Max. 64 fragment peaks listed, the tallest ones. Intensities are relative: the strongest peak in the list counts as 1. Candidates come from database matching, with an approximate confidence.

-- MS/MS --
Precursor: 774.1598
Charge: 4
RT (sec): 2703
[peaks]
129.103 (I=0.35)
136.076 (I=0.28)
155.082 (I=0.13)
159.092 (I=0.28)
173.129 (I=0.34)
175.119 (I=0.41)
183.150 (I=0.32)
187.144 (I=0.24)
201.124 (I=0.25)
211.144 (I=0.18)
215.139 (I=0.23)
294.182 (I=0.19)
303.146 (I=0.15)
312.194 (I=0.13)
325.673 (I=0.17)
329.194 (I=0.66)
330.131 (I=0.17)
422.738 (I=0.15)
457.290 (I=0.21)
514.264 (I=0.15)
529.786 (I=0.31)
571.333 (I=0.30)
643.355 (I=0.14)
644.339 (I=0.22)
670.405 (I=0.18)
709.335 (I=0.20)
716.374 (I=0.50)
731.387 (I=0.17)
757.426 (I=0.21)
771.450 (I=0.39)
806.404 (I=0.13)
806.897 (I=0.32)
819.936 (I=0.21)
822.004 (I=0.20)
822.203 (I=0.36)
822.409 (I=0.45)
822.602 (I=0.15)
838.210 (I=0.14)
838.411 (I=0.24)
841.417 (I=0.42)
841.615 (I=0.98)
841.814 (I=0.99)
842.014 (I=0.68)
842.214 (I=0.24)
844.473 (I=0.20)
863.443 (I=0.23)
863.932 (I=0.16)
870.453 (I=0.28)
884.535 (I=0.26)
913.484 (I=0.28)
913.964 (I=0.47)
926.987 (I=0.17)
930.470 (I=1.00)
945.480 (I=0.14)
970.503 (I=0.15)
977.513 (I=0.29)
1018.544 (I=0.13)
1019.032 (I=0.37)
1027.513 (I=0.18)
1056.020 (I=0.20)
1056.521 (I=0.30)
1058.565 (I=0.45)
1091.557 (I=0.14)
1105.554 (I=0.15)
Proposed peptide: YRIPADVDPLTITSSLSSDGVLTVNGPRK + a sodium ion in place of a proton (+21.982 Da) (site open) (toss-up)
Observed mass: 3092.610 Da
Peak labels:
y1-H2O	129.10
Y immonium	136.08
int(PLT-H2O)	294.18
b2-NH3	303.15
int(PLT)	312.19
int(DVD)	330.13
y4	457.29
b9²⁺	514.26
y5	571.33
y6	670.41
b6	716.37
y7	771.45
y16²⁺	819.94
y17²⁺	870.45
y8	884.54
y18²⁺	926.99
b8	930.47
y19²⁺	977.51
b9	1027.51
b20²⁺	1056.02
b20²⁺+i	1056.52
b21²⁺	1105.55

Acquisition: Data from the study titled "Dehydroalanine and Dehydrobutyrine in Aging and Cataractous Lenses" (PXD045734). Sample species: Homo sapiens. Lens regions homogenized and split into water-soluble, urea-soluble and urea-insoluble fractions; reduced, alkylated, trypsin-digested, STAGE-tip cleaned; nanoLC C18 90-min gradient, Q Exactive Plus, data-dependent HCD MS/MS. Sample conditions: material: lens fiber cells; extract: urea-soluble fraction. The digesting enzyme was trypsin. These are HCD spectra.